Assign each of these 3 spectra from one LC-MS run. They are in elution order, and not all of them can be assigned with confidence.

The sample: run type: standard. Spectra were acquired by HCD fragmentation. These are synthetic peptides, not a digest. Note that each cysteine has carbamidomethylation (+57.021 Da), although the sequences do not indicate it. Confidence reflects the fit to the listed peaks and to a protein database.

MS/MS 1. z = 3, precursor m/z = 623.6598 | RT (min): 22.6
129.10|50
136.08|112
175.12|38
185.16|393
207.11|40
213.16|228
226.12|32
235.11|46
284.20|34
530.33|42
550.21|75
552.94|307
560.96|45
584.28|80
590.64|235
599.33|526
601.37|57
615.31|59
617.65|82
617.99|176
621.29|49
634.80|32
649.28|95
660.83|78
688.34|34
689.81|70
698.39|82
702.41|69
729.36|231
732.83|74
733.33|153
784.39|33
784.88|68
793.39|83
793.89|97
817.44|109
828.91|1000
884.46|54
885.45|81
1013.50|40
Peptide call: VIAQHCSQKDTAELLR, very strong, 99%
Annotation: 175.12: y1, 185.16: a2, 213.16: b2, 284.20: b3, 530.33: y4, 552.94: y14^3+, 584.28: b10^2+, 590.64: y15^3+, 601.37: y5, 617.65: precursor-H2O^3+, 617.99: precursor-NH3^3+, 634.80: b11^2+, 660.83: y11^2+, 702.41: y6, 729.36: y12^2+, 784.39: y13-H2O^2+, 784.88: y13-NH3^2+, 793.39: y13^2+, 793.89: y13^2+ isotope, 817.44: y7, 828.91: y14^2+, 885.45: y15^2+

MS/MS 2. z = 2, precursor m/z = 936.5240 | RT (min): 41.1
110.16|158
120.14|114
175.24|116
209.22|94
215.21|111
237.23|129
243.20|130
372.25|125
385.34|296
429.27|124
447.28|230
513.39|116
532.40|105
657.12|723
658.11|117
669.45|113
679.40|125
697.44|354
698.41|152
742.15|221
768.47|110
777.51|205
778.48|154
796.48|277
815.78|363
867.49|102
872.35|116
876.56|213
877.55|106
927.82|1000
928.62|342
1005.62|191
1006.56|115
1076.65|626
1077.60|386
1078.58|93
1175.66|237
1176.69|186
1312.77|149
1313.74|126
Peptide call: ELFGIHVAEVTYKPLR, weak, 60%; alternatively anything else, weak, 40%
Annotation: 867.49: b8, 1175.66: y10

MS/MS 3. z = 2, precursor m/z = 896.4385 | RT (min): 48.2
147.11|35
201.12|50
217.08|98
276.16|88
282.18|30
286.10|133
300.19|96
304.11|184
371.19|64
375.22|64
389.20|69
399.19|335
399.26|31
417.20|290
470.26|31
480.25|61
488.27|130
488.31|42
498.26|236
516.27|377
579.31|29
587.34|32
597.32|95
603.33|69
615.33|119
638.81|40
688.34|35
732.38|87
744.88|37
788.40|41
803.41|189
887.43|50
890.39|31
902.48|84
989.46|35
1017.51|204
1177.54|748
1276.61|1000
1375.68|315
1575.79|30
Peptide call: SESLVVCDVAEDLVEK, very strong, 99%
Annotation: 147.11: y1, 201.12: int. SL, 217.08: b2, 276.16: y2, 282.18: int. SLV-H2O, 286.10: b3-H2O, 300.19: int. SLV, 304.11: b3, 375.22: y3, 389.20: a4, 399.19: b4-H2O, 399.26: int. SLVV, 417.20: b4, 488.27: a5, 488.31: y4, 498.26: b5-H2O, 516.27: b5, 587.34: a6, 597.32: b6-H2O, 603.33: y5, 615.33: b6, 638.81: y11^2+, 688.34: y12^2+, 732.38: y6, 744.88: y13^2+, 788.40: y14^2+, 803.41: y7, 887.43: precursor-H2O^2+, 890.39: b8, 902.48: y8, 989.46: b9, 1017.51: y9, 1177.54: y10, 1276.61: y11, 1375.68: y12, 1575.79: y14